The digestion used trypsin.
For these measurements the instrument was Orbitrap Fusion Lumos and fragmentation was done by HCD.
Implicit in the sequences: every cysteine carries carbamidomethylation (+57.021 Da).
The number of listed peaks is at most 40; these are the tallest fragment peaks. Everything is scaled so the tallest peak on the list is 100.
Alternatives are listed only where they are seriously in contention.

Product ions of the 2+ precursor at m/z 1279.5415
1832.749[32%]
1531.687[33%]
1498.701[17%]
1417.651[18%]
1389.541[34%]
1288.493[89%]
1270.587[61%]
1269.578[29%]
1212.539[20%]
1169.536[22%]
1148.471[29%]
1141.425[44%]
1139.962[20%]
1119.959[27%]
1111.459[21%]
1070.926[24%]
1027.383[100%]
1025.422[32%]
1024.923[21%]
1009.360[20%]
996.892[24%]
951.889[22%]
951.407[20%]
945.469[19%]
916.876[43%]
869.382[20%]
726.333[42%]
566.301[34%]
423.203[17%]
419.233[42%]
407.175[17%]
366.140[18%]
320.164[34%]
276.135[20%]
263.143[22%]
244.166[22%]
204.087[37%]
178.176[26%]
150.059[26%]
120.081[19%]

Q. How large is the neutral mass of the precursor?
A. Evaluating 2 × (m/z − 1.00728) gives 2557.068 Da.

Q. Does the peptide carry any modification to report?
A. No, there is none to report.

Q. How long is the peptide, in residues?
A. It has 22 residues.

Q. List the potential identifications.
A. {"GFAFDCDDVNFTTDNLCFVGLM": 0.99}

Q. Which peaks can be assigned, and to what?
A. 1027.383 -> b9 | 1288.493 -> b11 | 1270.587 -> y11 | 1141.425 -> b10 | 419.233 -> y4 | 726.333 -> y6 | 566.301 -> y5 | 320.164 -> y3 | 1389.541 -> b12 | 1531.687 -> y13 | 1832.749 -> b16 | 150.059 -> y1 | 1169.536 -> y10 | 263.143 -> y2 | 276.135 -> b3 | 120.081 -> Imm-F | 1417.651 -> y12 | 407.175 -> int(CFV) | 423.203 -> b4

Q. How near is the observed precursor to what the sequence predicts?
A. Calculated m/z 1279.5373 implies an error of +3.3 ppm.

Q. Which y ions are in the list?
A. y1, y2, y3, y4, y5, y6, y10, y11, y12 and y13.